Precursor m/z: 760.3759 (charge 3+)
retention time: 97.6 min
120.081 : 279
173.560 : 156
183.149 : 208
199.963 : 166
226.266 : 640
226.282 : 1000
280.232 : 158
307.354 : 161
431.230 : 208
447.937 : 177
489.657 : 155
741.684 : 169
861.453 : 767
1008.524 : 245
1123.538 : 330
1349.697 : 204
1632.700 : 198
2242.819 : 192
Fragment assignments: 861.453: y7, 431.230: y7^2, 1008.524: y8 +F, 1123.538: y9 +D, 1349.697: y11 +II, 120.081: F immonium
Assignment: GLM(+15.99)SDPQGQIIDFPIQSNFR (prob. 0.60)

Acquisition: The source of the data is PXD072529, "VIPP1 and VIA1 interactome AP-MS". Species in the dataset: Synechocystis sp. PCC 6803 and Chlamydomonas reinhardtii. The sample: extract: co-immunoprecipitation eluate, in-gel trypsin digest. Proteins were proteolysed with trypsin. MS2 fragmentation method: HCD.